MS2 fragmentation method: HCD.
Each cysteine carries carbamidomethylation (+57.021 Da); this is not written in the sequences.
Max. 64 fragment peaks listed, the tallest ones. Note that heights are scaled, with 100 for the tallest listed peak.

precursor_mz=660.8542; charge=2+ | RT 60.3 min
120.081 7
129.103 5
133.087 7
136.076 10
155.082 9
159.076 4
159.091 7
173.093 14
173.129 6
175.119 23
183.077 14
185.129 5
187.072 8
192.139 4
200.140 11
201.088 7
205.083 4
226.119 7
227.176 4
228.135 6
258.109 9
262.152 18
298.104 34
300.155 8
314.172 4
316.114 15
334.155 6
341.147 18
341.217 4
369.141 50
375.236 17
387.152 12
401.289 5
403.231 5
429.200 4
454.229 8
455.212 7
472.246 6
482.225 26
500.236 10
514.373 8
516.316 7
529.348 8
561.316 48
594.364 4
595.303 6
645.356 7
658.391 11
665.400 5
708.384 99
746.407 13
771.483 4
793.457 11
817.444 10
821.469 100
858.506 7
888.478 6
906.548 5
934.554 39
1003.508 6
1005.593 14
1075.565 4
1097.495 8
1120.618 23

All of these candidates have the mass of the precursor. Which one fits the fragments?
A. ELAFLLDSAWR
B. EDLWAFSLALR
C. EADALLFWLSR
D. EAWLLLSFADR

Answer: C

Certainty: 99%
Interpreted peaks: {"y6": 821.469, "y5": 708.384, "b4-H2O": 369.141, "y4": 561.316, "y7": 934.554, "b3-H2O": 298.104, "b5-H2O": 482.225, "y1": 175.119, "y9": 1120.618, "y2": 262.152, "y3": 375.236, "b3": 316.114, "b2-H2O": 183.077, "a2": 173.093, "y8": 1005.593, "b4": 387.152, "b5": 500.236, "int. ADA": 258.109, "int. AD": 187.072, "int. DAL": 300.155, "b2": 201.088, "F immonium": 120.081, "W immonium": 159.091, "int. FW": 334.155, "int. AL": 185.129, "int. AD-CO": 159.076, "int. LL": 227.176}